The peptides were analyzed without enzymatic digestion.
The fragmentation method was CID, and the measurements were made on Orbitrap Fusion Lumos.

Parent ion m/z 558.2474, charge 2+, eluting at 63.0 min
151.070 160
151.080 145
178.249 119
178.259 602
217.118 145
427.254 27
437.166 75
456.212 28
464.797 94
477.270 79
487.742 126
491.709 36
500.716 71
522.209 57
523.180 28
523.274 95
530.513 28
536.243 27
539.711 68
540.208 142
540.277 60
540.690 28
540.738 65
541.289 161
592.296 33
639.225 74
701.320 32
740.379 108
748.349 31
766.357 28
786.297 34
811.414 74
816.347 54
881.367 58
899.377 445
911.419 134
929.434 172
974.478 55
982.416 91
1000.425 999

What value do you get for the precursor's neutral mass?
The expression (m/z − 1.00728) × 2 evaluates to 1114.480 Da.

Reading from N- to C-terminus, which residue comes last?
Proline, P.

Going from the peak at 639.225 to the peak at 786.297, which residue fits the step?
The distance between the peaks is 147.072, which fits the residue mass of phenylalanine (F), 147.068.

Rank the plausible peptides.
GEYSSDFLTP (confidence 99%)

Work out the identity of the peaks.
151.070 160 unassigned
151.080 145 unassigned
178.249 119 unassigned
178.259 602 unassigned
217.118 145 y2
427.254 27 unassigned
437.166 75 b4
456.212 28 unassigned
464.797 94 unassigned
477.270 79 y4
487.742 126 unassigned
491.709 36 unassigned
500.716 71 unassigned
522.209 57 unassigned
523.180 28 unassigned
523.274 95 unassigned
530.513 28 unassigned
536.243 27 unassigned
539.711 68 unassigned
540.208 142 unassigned
540.277 60 unassigned
540.690 28 unassigned
540.738 65 unassigned
541.289 161 unassigned
592.296 33 y5
639.225 74 b6
701.320 32 unassigned
740.379 108 unassigned
748.349 31 y7-H2O
766.357 28 y7
786.297 34 b7
811.414 74 unassigned
816.347 54 unassigned
881.367 58 b8-H2O
899.377 445 b8
911.419 134 y8-H2O
929.434 172 unassigned
974.478 55 unassigned
982.416 91 b9-H2O
1000.425 999 b9

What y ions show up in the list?
y2, y4, y5 and y7.